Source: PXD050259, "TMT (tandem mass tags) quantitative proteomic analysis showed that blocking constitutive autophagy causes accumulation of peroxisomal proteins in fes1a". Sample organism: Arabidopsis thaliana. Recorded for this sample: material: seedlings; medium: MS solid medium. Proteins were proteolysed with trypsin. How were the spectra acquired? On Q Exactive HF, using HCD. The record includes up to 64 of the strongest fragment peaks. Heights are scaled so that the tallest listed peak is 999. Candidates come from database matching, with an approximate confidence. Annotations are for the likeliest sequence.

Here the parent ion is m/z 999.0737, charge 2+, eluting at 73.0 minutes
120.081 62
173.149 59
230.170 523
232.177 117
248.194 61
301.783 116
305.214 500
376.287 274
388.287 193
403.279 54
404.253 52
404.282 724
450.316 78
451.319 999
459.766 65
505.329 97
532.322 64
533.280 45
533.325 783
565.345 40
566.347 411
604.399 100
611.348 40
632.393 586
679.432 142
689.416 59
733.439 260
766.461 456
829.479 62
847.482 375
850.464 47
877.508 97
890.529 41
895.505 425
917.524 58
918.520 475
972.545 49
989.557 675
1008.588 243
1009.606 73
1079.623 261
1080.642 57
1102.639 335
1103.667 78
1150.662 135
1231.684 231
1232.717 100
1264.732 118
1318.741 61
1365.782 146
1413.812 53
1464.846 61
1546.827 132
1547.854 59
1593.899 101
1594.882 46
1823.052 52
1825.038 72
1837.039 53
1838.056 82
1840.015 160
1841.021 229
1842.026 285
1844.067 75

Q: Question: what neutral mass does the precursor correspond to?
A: It is 1996.133 Da, since (m/z − 1.00728) × 2 gives that value.

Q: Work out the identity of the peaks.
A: y1 = 451.319 | y2 = 566.347 | y3 = 679.432 | y4 = 766.461 | y5 = 895.505 | y6 = 1008.588 | y7 = 1079.623 | y8 = 1150.662 | b1 = 404.282 | b2 = 533.325 | b3 = 632.393 | b4 = 733.439 | b5 = 847.482 | b6 = 918.520 | b7 = 989.557 | b8 = 1102.639 | b9 = 1231.684 | b12 = 1546.827 | b5-H2O = 829.479 | a1 = 376.287 | a2 = 505.329 | a3 = 604.399 | a6 = 890.529 | intact tag = 305.214

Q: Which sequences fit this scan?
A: [TMTpro]-VEVTNAAIESLDK[TMTpro] (confidence 99%)